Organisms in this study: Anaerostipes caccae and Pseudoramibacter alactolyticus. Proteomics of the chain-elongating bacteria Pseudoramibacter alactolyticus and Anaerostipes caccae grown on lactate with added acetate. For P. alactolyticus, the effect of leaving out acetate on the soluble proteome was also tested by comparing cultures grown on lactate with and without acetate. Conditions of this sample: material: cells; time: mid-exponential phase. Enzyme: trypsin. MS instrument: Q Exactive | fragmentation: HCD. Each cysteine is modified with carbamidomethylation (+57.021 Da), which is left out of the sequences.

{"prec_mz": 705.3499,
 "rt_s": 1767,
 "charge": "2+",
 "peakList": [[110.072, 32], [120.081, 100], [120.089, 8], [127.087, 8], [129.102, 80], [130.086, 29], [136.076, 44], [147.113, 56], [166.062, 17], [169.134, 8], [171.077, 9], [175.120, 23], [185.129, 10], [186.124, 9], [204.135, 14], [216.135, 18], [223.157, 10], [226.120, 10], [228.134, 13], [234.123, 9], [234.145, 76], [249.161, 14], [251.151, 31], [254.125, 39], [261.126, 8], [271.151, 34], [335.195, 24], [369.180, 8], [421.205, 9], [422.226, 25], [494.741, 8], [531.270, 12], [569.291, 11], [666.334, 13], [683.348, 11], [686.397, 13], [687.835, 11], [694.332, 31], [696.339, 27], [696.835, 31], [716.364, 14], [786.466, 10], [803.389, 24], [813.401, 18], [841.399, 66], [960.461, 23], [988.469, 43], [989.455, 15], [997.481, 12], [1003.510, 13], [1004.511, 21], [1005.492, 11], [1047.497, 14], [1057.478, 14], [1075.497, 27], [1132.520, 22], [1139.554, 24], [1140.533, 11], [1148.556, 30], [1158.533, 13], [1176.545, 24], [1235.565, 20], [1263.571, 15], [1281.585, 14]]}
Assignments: 147.113 y_1, 234.145 y_2, 335.195 y_3, 422.226 y_4, 569.291 y_5, 716.364 y_6, 1139.554 y_9, 271.151 b_2, 531.270 b_4, 694.332 b_5, 841.399 b_6, 421.205 b_6²⁺, 988.469 b_7, 494.741 b_7²⁺, 1075.497 b_8, 1176.545 b_9, 1263.571 b_10, 129.102 y_1-H2O, 130.086 y_1-NH3, 216.135 y_2-H2O, 254.125 b_2-NH3, 1057.478 b_8-H2O, 1158.533 b_9-H2O, 666.334 a_5, 813.401 a_6, 1148.556 a_9, 696.339 precursor-H2O²⁺, 696.835 precursor-NH3²⁺, 261.126 internal PY, 120.081 imm(F), 136.076 imm(Y)
Proposed peptide: NRPYYFFSTSK
Certainty: high, 99%
Modifications: none; Monoisotopic mass: 1408.6776 Da; Precursor mass error: +5.5 ppm; Cleavages seen: 8 of 10; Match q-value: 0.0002; From protein: Aminotransferase (ANACAC_01902, B0MEA7); Location: 254-264; Protein's organism: Anaerostipes caccae; Neutral mass: 1408.685 Da